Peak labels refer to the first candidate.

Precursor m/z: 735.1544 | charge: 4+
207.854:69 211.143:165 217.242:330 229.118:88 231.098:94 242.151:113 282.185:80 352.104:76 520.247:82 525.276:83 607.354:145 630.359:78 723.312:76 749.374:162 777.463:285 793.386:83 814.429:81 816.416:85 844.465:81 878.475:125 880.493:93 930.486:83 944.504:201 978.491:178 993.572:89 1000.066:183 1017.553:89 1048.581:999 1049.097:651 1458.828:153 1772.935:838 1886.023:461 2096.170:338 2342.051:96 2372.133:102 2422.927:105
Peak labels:
- 630.359: y5
- 880.493: y7 +HL
- 993.572: y8 +L
- 1772.935: y15
- 1886.023: y16 +L
- 1000.066: y17++ +L
- 2096.170: y18 +P
- 1048.581: y18++
- 878.475: y15-NH3++
- 525.276: b5-H2O
- 211.143: int. PL
- 231.098: int. TE
- 242.151: int. LQ
Suggested sequence: ALQTELWPLLSAEQNHLLHLVVQER
Posterior probability: 90%
Elemental formula: C133H213N37O38
Calculated monoisotopic mass: 2936.5872 Da
Error: +0.4 ppm
Share of listed intensity explained: 52%
Bonds covered: 7 of 24
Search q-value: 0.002
Observed mass: 2936.588 Da
Residues whose order the peaks leave open: A1-W7, S11-L17, H19-L20, V21-R25

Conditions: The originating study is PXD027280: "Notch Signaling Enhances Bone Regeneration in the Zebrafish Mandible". Organism: Danio rerio. Recorded for this sample: material: regenerating mandible tissue. Protease used: trypsin. Instrument used: Q Exactive HF. Fragment peaks have been charge-reduced to 1+ wherever their charge could be determined.